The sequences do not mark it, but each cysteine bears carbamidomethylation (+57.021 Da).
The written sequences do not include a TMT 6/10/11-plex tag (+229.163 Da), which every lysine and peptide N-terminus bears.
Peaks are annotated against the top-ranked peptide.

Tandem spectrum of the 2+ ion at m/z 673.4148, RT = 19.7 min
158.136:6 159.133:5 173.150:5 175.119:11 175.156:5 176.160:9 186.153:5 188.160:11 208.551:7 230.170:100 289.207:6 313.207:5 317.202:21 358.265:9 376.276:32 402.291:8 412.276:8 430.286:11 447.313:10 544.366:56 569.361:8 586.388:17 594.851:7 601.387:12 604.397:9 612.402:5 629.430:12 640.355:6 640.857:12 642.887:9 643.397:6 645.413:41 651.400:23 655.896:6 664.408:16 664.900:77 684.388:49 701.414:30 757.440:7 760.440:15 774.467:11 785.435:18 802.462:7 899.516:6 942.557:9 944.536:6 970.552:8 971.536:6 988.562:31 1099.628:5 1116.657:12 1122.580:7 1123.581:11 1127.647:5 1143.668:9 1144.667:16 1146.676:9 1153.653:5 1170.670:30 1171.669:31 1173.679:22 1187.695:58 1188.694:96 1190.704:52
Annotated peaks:
376.28 → y1 +K
447.31 → y2 +A
544.37 → y3 +P
645.41 → y4 +T
760.44 → y5 +D
317.20 → b1 +S
430.29 → b2 +I
586.39 → b3 +R
701.41 → b4 +D
802.46 → b5 +T
899.52 → b6 +P
970.55 → b7 +A
358.27 → y1-H2O
412.28 → b2-H2O
569.36 → b3-NH3
684.39 → b4-NH3
785.44 → b5-NH3
289.21 → a1
402.29 → a2
774.47 → a5
942.56 → a7
664.41 → prec-H2O²⁺
664.90 → prec-NH3²⁺
230.17 → tag ion
Proposed peptide: SIRDTPAK (0.99)
Chemical formula: C53[13C]8H106N14[15N]2O17
Precursor mass error: +1.4 ppm
Bond coverage: 7 of 7
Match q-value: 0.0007

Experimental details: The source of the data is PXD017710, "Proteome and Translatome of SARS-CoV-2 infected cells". The sample comes from Homo sapiens. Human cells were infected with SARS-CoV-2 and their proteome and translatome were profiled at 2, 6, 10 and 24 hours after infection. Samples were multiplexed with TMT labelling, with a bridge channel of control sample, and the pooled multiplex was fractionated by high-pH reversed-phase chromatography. Sample details: run type: fraction series; material: cells; fraction: 5. Enzyme used for proteolysis: trypsin. Spectra from Q Exactive HF, fragmentation method HCD.